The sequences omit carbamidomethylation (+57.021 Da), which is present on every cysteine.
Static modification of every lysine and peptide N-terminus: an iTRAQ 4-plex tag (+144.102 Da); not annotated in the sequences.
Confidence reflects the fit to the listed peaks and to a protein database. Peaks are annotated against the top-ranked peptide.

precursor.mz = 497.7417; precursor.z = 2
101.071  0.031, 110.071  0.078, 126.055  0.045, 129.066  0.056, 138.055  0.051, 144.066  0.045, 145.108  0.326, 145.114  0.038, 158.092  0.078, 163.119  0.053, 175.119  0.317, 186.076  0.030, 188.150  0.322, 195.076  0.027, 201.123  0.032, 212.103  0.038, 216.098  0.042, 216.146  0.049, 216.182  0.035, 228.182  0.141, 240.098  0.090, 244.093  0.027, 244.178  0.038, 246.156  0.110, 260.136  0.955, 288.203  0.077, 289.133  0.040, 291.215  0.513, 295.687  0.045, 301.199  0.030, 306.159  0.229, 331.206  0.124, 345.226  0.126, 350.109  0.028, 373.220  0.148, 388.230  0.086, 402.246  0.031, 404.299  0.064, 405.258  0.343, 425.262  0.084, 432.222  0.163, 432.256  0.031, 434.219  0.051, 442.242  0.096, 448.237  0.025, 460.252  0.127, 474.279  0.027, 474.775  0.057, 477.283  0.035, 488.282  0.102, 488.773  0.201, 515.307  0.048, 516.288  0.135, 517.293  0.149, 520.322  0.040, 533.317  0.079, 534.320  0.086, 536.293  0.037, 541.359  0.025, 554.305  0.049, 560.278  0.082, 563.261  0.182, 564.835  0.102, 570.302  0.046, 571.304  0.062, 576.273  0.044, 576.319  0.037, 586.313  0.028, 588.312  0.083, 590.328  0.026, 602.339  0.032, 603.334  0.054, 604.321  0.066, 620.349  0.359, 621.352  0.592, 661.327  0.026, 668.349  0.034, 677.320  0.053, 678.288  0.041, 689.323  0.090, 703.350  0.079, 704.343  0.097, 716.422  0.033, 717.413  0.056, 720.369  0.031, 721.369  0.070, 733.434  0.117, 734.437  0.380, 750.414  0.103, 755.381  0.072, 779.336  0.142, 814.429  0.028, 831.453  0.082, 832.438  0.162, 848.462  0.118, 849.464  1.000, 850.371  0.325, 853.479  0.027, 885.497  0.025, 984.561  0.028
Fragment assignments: 175.119 (y1 +R) | 306.159 (y2 +M) | 563.261 (y4 +QE) | 678.288 (y5 +D) | 779.336 (y6 +T) | 216.146 (b1 +A) | 432.222 (b3 +TD) | 560.278 (b4 +Q) | 689.323 (b5 +E) | 158.092 (y1-NH3) | 289.133 (y2-NH3) | 188.150 (a1) | 661.327 (a5) | 101.071 (imm Q) | 145.108 (intact tag)
Assignment: ATDQEMR
How sure: very likely, 90%
Modifications: only the fixed ones | Monoisotopic mass: 993.4671 Da | Backbone bonds with an ion: 6 of 6 | Protein match: Cilia- and flagella-associated protein 57 (Cfap57, Q9D180) | Protein positions: 1030-1036 | Protein's organism: Mus musculus | Order not shown by the fragments: none

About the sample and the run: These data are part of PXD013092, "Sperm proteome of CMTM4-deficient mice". Sample origin: Mus musculus. Sample conditions: material: sperm; itraq mix: Cmtm4 knockout and wild type. Peptides were generated by digestion with trypsin. Instrument | Q Exactive.